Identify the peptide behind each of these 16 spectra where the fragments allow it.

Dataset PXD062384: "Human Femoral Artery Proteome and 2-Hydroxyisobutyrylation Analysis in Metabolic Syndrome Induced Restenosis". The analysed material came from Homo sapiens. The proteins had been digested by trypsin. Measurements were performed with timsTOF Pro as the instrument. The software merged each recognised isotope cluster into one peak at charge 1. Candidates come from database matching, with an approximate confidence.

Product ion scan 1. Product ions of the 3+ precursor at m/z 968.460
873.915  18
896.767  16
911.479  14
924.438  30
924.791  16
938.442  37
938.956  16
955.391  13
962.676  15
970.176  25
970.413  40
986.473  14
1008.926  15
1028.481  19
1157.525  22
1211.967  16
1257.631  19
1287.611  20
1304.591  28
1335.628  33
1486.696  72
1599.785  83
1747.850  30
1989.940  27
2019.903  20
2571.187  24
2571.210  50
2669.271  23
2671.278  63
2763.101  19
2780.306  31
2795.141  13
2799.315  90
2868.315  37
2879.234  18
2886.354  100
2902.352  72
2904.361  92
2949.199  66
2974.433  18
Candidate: YGVKPHDIFEANDLFENTNHTQVQS
How sure: 0.90
Elemental formula: C128H187N35O43
Matched intensity: 31%
Organism: Homo sapiens
Assigned peaks: 873.915 b15++, 938.442 b16++, 986.473 b17-H2O++, 1028.481 y9, 1157.525 y10, 1257.631 b11, 1304.591 y11, 1335.628 b23++, 1486.696 b13, 1599.785 b14, 1989.940 b17, 2571.187 b22, 2780.306 b24-H2O

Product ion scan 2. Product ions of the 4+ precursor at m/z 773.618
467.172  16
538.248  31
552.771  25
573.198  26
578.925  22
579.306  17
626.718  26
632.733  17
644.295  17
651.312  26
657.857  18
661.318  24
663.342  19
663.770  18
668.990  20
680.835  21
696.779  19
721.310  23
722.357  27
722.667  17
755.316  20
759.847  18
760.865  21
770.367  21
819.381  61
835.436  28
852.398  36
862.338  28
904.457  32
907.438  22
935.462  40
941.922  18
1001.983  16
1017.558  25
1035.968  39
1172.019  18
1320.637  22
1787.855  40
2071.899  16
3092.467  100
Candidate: CSPHLVLSALTSDNHGATYAFSGTHYWR
How sure: 0.90
Elemental formula: C138H199N39O41S
Matched intensity: 29%
Organism: Homo sapiens
Assigned peaks: 538.248 b5, 644.295 y10++, 661.318 y4, 819.381 y6, 852.398 b17++, 935.462 y25+++, 941.922 y16++, 1035.968 y18++, 1787.855 b18-NH3

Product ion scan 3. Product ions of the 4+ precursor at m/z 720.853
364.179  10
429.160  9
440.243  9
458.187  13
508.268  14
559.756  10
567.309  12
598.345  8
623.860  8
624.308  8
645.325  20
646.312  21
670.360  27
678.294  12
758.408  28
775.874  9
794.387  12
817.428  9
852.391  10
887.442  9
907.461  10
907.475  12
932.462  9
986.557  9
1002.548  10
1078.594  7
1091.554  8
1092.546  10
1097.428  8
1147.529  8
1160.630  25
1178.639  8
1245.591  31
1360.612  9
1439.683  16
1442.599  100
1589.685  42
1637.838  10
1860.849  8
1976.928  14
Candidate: FLTHTHGLLGTLNN(deam)DPTDDFTLHSGR
How sure: 0.55
Next best: FLTHTHGLLGTLN(deam)NDPTDDFTLHSGR (confidence 0.35)
Same sequence; the site is what is uncertain.
Organism: Homo sapiens
Assigned peaks for the leading candidate: 429.160 internal N(deam)DPT, 458.187 internal LNN(deam)D, 670.360 y6, 794.387 b7, 817.428 y7, 907.475 b8, 932.462 y8, 1002.548 b9-H2O, 1147.529 b21-H2O++, 1160.630 b11-H2O, 1178.639 b11, 1245.591 y11, 1360.612 y12, 1589.685 y14, 1860.849 y17

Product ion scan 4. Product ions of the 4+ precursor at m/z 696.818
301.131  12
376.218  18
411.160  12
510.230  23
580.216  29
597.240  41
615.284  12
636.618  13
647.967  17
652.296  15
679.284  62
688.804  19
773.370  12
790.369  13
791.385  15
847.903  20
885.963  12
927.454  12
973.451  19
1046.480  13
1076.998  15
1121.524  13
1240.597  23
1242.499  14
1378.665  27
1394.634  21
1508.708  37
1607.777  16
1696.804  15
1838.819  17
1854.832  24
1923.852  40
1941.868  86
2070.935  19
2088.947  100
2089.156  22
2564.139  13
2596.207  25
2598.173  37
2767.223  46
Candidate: WQE(-h2o)GNVFSC(cam)SVMHEALHNHYTQK
How sure: 0.85
Elemental formula: C122H174N36O36S2
Matched intensity: 63%
Organism: Homo sapiens
Assigned peaks: 301.131 internal HY, 376.218 y3, 411.160 internal QE(-h2o)GN, 580.216 b5-NH3, 597.240 b5, 647.967 y16+++, 679.284 b6-NH3, 773.370 y6-NH3, 790.369 y6, 847.903 y14++, 927.454 y7, 1240.597 y10, 1508.708 y12, 1607.777 y13, 1854.832 y15, 1923.852 y16-H2O, 1941.868 y16, 2070.935 y17-H2O, 2088.947 y17, 2598.173 y22

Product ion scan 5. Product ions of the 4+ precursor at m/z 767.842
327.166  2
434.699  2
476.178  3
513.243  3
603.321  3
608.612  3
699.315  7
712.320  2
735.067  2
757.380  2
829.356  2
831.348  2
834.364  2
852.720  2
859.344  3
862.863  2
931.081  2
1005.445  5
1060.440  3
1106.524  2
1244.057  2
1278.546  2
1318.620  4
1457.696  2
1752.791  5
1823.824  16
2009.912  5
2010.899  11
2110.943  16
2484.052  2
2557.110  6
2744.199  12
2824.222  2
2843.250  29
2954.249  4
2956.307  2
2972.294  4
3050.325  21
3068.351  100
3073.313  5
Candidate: PQTWADC(cam)VTWAC(cam)HHWHTQYSNNIR
How sure: 0.90
Elemental formula: C135H186N42O38S2
Matched intensity: 73%
Organism: Homo sapiens
Assigned peaks: 327.166 b3, 513.243 b4, 603.321 y5, 608.612 y14+++, 699.315 b6, 831.348 a7, 852.720 y20+++, 859.344 b7, 1005.445 y15++, 1278.546 y20++, 1318.620 y10, 1752.791 y13, 1823.824 y14, 2009.912 y15, 2010.899 y15 isotope, 2110.943 y16, 2843.250 y22, 2954.249 y23-NH3, 3068.351 precursor

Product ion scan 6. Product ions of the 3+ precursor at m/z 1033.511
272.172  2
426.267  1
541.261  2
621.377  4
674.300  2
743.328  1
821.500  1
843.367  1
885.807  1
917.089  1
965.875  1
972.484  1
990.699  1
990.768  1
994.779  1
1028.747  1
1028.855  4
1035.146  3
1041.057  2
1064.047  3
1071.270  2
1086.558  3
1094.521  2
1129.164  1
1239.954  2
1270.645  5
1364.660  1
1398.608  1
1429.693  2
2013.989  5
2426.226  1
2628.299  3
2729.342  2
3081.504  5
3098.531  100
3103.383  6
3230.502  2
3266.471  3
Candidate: LQETSNWLLSQQ(deam)QADGSFQDLSPVIHR
How sure: 0.25
Next best: LQETSNWLLSQ(deam)QQADGSFQDLSPVIHR (confidence 0.25); LQETSN(deam)WLLSQQQADGSFQDLSPVIHR (confidence 0.15); LQETSNWLLSQQQ(deam)ADGSFQDLSPVIHR (confidence 0.10)
Same sequence; the site is what is uncertain.
Assigned peaks for the leading candidate: 541.261 b5-H2O, 621.377 y5, 821.500 y7, 972.484 b8, 1064.047 y19++, 1270.645 y22++, 1364.660 y24++, 1429.693 b12, 2013.989 y18, 2426.226 y21, 3098.531 precursor

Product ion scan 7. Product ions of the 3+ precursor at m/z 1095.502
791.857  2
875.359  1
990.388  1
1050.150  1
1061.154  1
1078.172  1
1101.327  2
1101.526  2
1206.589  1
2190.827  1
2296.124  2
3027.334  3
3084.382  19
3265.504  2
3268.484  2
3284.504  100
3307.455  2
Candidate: SLGPN(deam)SC(cam)SAN(deam)GPGLYLIHGPNLYC(cam)YSDVEK
How sure: 0.45
Next best: SLGPN(deam)SC(cam)SANGPGLYLIHGPN(deam)LYC(cam)YSDVEK (confidence 0.10)
Same sequence; the site is what is uncertain.
Assigned peaks for the leading candidate: 875.359 b9, 990.388 b10, 3027.334 y27, 3084.382 y28, 3284.504 precursor

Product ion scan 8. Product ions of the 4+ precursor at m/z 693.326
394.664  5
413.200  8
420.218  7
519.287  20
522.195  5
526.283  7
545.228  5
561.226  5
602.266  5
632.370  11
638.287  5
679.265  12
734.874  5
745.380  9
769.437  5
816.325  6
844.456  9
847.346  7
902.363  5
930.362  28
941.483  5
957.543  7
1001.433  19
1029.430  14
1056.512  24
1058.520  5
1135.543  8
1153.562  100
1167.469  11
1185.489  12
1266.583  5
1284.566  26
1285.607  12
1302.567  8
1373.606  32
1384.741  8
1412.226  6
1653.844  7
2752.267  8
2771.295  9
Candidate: TMHGHDHNVSSVAIMPN(deam)GDHIVSASR
How sure: 0.99
Elemental formula: C114H180N38O39S2
Matched intensity: 71%
Organism: Homo sapiens
Assigned peaks: 420.218 y4, 519.287 y5, 522.195 internal PN(deam)GDH, 632.370 y6, 679.265 b6, 734.874 y14++, 769.437 y7, 816.325 b7, 930.362 b8, 941.483 y9, 1001.433 b19++, 1029.430 b9, 1056.512 y10, 1135.543 y11-H2O, 1153.562 y11, 1185.489 b11-H2O, 1266.583 y12-H2O, 1284.566 b12-H2O, 1302.567 b12, 1373.606 b13

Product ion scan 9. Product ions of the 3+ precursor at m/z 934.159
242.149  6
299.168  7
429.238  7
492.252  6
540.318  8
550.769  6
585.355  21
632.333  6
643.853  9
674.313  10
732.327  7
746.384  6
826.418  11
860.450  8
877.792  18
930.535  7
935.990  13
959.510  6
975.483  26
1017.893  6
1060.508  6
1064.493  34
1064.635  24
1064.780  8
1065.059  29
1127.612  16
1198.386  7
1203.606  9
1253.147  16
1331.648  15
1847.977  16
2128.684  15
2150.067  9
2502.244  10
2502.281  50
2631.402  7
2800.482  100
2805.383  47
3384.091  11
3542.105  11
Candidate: GLKPGVVYEGQ(deam)LISIQQYGHQEVTR
How sure: 0.20
Next best: GLKPGVVYEGQLISIQ(deam)QYGHQEVTR (confidence 0.15); GLKPGVVYEGQLISIQQ(deam)YGHQEVTR (confidence 0.15)
Same sequence; the site is what is uncertain.
Assigned peaks for the leading candidate: 550.769 y9-NH3++, 632.333 y5, 826.418 y7, 2150.067 y18, 2502.244 y22

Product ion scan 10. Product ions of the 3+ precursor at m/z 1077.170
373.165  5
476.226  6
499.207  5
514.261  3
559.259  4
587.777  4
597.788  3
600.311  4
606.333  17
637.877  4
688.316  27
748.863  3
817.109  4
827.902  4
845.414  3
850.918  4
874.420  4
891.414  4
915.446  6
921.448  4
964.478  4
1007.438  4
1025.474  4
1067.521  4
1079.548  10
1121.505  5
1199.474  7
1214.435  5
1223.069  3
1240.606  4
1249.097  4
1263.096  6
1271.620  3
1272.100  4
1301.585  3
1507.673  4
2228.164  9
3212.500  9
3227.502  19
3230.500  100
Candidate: QKQEEESLGQ(deam)VTDQVEVNAQNSVPDEEAK
How sure: 0.20
Next best: QKQEEESLGQVTDQ(deam)VEVNAQNSVPDEEAK (confidence 0.20); QKQEEESLGQVTDQVEVNAQN(deam)SVPDEEAK (confidence 0.15); QKQEEESLGQVTDQVEVN(deam)AQNSVPDEEAK (confidence 0.10)
Same sequence; the site is what is uncertain.
Assigned peaks for the leading candidate: 476.226 y4, 514.261 b4, 688.316 y6, 850.918 b15++, 874.420 y8, 1121.505 b20++, 1263.096 b23-NH3++, 1271.620 b23++, 1301.585 y12

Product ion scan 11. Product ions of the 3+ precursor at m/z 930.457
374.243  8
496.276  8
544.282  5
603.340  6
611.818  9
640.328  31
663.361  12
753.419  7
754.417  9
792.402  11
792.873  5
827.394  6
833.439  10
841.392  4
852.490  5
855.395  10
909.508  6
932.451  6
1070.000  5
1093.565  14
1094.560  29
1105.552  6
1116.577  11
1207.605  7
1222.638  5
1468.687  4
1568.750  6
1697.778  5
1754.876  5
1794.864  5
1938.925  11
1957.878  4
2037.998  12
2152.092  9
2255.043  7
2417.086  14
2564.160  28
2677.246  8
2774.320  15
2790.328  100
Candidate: (+26)-LQVEPAVDTSGVQC(cam)YGPGIEGQGVFR
How sure: 0.35
Assigned peaks: 496.276 b4, 640.328 y12++, 663.361 y6, 792.402 y7, 1105.552 b11-H2O, 1116.577 y11, 1222.638 b12

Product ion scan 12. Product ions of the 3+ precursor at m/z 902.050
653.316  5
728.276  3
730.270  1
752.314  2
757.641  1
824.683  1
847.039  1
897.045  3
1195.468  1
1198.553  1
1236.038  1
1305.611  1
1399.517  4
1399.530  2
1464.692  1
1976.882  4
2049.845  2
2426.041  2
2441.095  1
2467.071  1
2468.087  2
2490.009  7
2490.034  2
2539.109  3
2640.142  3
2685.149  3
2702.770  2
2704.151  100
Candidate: TLTSGGHAEHEGKPYC(cam)NHPC(cam)YAAM(ox)
How sure: 0.35
Next best: TLTSGGHAEHEGKPYC(cam)NHP(ox)C(cam)YAAM (confidence 0.25)
Same sequence; the site is what is uncertain.
Assigned peaks for the leading candidate: 653.316 b13++, 728.276 y6, 1305.611 b13, 1399.517 y11, 1976.882 b18, 2468.087 b22, 2490.009 y22, 2539.109 b23, 2704.151 precursor

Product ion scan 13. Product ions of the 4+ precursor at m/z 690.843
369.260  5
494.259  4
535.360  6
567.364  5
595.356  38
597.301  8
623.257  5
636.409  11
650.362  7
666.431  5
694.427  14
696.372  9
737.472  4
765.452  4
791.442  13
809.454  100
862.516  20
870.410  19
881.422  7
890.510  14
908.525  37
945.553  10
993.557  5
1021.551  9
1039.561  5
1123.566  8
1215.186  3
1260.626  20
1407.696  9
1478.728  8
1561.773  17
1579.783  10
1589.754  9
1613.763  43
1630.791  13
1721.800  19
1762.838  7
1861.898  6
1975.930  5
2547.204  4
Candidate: LVRPEVD(-h2o)VMC(cam)TAFHDNEETFLKK
How sure: 0.45
Next best: LVRPEVDVMC(cam)T(-h2o)AFHDNEETFLKK (confidence 0.40)
Same sequence; the site is what is uncertain.
Organism: Homo sapiens
Assigned peaks for the leading candidate: 369.260 b3, 535.360 y4, 567.364 a5, 595.356 b5, 636.409 y5, 666.431 a6, 694.427 b6, 765.452 y6, 791.442 b7, 862.516 a8, 870.410 y14++, 890.510 b8, 993.557 a9, 1021.551 b9, 1123.566 y9, 1260.626 y10, 1407.696 y11, 1478.728 y12, 1561.773 y13-H2O, 1579.783 y13, 1721.800 y14-H2O

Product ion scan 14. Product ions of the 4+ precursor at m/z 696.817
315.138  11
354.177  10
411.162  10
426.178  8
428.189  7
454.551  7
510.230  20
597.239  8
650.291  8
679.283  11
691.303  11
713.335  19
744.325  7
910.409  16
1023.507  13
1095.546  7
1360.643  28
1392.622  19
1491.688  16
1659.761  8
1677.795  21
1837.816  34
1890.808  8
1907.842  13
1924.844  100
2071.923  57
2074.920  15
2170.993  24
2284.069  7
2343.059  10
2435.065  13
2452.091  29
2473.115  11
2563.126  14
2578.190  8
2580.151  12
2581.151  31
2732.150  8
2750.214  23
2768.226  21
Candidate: WQQGNVFSC(cam)SVMHEALHN(-nh3)HYTQK
How sure: 0.30
Next best: WQQGNVFSC(cam)SVMHEALHNHYTQ(-nh3)K (confidence 0.10)
Same sequence; the site is what is uncertain.
Assigned peaks for the leading candidate: 426.178 b3-NH3, 428.189 internal QQGN, 597.239 b5-NH3, 691.303 y17+++, 713.335 b6, 910.409 y7, 1023.507 y8, 1360.643 y11, 1392.622 precursor++, 1491.688 y12, 1659.761 y14-H2O, 1677.795 y14, 1837.816 y15, 1907.842 y16-NH3, 1924.844 y16, 2071.923 y17, 2170.993 y18, 2452.091 y21-H2O, 2580.151 y22-H2O, 2581.151 y22-NH3

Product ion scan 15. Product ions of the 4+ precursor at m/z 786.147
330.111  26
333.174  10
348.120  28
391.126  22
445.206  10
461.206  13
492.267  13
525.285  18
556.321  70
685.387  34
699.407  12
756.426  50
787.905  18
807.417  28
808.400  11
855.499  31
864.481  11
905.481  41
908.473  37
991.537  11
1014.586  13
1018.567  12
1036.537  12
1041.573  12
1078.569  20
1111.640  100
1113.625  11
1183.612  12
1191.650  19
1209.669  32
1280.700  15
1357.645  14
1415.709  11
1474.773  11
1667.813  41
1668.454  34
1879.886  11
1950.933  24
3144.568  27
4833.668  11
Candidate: KVADALTNAVAHVDDM(ox)PN(deam)ALSALSDLHAHK
How sure: 0.75
Next best: KVADALTNAVAH(ox)VDDMPN(deam)ALSALSDLHAHK (confidence 0.05)
Same sequence; the site is what is uncertain.
Organism: Homo sapiens
Assigned peaks for the leading candidate: 492.267 y4, 699.407 b7, 807.417 y7, 991.537 y9, 1078.569 y10, 1191.650 b12, 1474.773 y14, 1667.813 b16, 1879.886 b18, 1950.933 b19

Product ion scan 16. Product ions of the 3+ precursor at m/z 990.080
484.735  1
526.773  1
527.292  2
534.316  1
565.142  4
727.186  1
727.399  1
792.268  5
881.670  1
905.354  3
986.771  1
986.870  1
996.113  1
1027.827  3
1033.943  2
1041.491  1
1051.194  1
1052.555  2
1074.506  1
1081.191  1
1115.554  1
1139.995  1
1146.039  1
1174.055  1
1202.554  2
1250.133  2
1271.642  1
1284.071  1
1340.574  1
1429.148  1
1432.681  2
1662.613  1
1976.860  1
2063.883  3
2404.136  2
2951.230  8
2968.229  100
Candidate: C(cam)EDC(cam)GGLLSEGDN(deam)QGC(cam)YPLDGHILC(cam)K
How sure: 0.60
Next best: C(cam)EDC(cam)GGLLSEGDNQ(deam)GC(cam)YPLDGHILC(cam)K (confidence 0.25)
Same sequence; the site is what is uncertain.
Organism: Homo sapiens
Assigned peaks for the leading candidate: 526.773 y9++, 565.142 b4, 727.399 y6, 792.268 b7, 905.354 b8, 1052.555 y9, 1174.055 y21++, 1202.554 y22++, 1432.681 y12, 1976.860 y17, 2063.883 y18, 2404.136 y22, 2968.229 precursor